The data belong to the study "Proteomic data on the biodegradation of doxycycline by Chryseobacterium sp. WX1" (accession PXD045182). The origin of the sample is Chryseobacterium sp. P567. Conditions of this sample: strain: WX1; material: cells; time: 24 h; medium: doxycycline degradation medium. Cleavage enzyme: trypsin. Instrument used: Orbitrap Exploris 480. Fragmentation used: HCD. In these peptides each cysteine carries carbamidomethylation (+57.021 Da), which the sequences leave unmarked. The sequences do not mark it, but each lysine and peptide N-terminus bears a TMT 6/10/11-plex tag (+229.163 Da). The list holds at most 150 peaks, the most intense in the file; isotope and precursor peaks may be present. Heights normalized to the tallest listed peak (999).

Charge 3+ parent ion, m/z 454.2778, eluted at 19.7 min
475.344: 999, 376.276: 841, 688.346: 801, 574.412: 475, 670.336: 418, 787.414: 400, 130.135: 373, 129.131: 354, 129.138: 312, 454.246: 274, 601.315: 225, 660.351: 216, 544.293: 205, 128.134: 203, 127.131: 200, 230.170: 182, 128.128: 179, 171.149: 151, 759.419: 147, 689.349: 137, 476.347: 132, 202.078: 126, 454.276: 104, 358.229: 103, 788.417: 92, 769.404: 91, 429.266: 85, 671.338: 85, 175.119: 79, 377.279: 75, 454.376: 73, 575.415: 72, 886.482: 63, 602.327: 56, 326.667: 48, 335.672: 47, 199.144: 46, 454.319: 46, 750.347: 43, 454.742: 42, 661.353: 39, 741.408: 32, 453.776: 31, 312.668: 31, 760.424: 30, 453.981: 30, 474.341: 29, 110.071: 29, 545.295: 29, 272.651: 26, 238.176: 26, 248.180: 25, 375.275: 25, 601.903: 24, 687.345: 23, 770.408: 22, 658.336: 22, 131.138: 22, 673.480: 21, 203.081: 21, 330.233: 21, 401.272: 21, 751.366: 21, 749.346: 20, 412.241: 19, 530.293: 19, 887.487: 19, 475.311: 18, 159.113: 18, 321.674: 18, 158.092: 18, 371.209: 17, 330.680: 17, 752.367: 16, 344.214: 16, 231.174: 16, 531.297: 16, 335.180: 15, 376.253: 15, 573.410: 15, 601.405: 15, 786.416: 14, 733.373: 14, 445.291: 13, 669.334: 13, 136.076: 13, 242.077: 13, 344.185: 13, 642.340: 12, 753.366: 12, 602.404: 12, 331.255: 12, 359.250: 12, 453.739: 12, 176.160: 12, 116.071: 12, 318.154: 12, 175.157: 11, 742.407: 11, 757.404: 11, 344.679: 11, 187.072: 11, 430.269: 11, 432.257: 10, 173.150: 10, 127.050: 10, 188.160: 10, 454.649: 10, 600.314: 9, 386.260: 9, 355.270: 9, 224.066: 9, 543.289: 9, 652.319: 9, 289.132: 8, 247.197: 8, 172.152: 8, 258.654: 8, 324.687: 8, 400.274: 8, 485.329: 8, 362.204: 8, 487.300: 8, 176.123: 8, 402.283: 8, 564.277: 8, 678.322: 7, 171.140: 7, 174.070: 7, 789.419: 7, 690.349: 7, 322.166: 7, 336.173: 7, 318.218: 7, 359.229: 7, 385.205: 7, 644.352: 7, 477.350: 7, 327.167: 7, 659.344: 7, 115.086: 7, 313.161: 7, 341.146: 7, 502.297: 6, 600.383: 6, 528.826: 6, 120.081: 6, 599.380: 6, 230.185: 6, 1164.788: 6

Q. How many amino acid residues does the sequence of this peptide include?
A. 9 residues in total.

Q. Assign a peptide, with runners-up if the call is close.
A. QADGSVVVK (very strong, 99%)

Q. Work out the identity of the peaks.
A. reporter ion 127.13, reporter ion 128.13, reporter ion 128.13, reporter ion 129.13, reporter ion 129.14, reporter ion 130.14, reporter ion 131.14, int. VV-CO 171.15, int. VV-CO M+1 172.15, int. AD 187.07, int. VV 199.14, tag ion 230.17, tag ion M+1 231.17, y2 2+ 238.18, a1 330.23, b1 358.23, b1 M+1 359.23, y1-NH3 359.25, y1 376.28, y1 M+1 377.28, a2 401.27, b2-NH3 412.24, b2 429.27, b2 M+1 430.27, prec 3+ 454.28, y2 475.34, y2 M+1 476.35, y2 M+2 477.35, b3 544.29, b3 M+1 545.30, y3 574.41, y3 M+1 575.42, b4 601.32, a5 660.35, a5 M+1 661.35, b5-H2O 670.34, b5-H2O M+1 671.34, y4 673.48, b5 688.35, b5 M+1 689.35, b5 M+2 690.35, a6 759.42, a6 M+1 760.42, b6-H2O 769.40, b6-H2O M+1 770.41, b6 787.41, b6 M+1 788.42, b6 M+2 789.42, b7 886.48, b7 M+1 887.49

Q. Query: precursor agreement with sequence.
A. Against the calculated m/z of 454.2782, the error is -0.9 ppm.

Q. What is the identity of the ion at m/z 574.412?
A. That's y3 at m/z 574.412, in other words the last 3 residues (VVK), charge 1+.

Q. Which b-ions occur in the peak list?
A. b1, b2, b3, b4, b5, b6 and b7.

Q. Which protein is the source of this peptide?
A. Polyribonucleotide nucleotidyltransferase (pnp, A0A411DQJ8, Chryseobacterium indologenes), residues 29 to 37 (not unique: other genes encoding it, 1).